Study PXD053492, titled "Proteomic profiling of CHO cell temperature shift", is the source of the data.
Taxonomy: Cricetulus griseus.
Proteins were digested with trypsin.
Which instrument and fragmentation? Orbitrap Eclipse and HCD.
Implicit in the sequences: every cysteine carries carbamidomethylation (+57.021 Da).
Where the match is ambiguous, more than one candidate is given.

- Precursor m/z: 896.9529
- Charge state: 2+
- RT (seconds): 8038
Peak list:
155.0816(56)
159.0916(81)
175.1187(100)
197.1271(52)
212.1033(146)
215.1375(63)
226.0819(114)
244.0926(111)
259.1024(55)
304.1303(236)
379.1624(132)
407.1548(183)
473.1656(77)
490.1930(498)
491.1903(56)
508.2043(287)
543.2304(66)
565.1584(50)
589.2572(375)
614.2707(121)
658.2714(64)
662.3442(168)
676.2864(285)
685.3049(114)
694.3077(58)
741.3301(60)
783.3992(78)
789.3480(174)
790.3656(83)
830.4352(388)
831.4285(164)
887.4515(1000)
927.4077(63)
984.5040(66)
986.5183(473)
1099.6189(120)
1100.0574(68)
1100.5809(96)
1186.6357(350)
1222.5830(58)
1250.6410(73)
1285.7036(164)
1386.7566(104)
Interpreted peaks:
mz,ion
155.08,GP internal
159.09,immonium W
175.12,y1+
226.08,b2-H2O+
244.09,b2+
379.16,a3+
407.15,b3+
490.19,b4-H2O+
508.20,b4+
589.26,b5-H2O+
662.34,y5+
676.29,b6-H2O+
694.31,b6+
790.37,b7-NH3+
830.44,y7+
887.45,y8+
986.52,y9+
1186.64,y11+
1285.70,y12+
1386.76,y13+
Suggested sequence: [+42.0106]-SNYTVSLVGPAPWGFR (very strong, 99%)
Formula: C84H121N21O23
Precursor error: -1.8 ppm
Precursor neutral mass: 1791.891 Da
Residues the ladder does not order: S1-N2, P10-A11, P12-F15